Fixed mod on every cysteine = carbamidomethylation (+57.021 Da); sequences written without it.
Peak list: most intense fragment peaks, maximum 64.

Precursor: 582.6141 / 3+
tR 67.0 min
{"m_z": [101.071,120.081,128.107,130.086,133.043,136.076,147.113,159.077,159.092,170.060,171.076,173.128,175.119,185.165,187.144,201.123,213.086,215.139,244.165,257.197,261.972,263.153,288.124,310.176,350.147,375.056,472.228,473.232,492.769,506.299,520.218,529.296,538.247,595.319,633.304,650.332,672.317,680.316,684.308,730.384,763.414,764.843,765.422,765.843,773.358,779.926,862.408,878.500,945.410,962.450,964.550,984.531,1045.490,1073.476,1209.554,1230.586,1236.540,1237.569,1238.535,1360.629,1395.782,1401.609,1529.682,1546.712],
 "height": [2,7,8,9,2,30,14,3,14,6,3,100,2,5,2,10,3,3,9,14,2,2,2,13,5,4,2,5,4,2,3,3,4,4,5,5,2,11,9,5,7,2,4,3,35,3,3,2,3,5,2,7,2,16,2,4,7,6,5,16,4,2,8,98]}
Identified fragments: 147.113 -> y1 +K, 310.176 -> y2 +Y, 862.408 -> y6, 1230.586 -> y9 +RPD, 680.316 -> y10++ +E, 773.358 -> y11++ +W, 201.123 -> b2 +SI, 130.086 -> y1-NH3, 764.843 -> y11-NH3++, 173.128 -> a2, 213.086 -> int. PD, 472.228 -> int. WER, 101.071 -> Q immonium, 120.081 -> F immonium, 136.076 -> Y immonium, 159.092 -> W immonium
Interpretation: SIWERPDFNQYYK
How sure: 99%
Runners-up: none
PTMs: none
Elemental formula: C82H112N20O23
Error: -0.3 ppm
Bond coverage: 6 of 12
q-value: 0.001
Order taken from the database: S1-I2, R5-D7, F8-Y11

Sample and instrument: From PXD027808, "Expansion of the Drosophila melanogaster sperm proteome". The biological source of the sample is Drosophila melanogaster. The sample: strain: w1118; material: sperm from seminal vesicles; time: 7 days old; medium: cornmeal medium. Protease for the digest: trypsin. The data come from Q Exactive.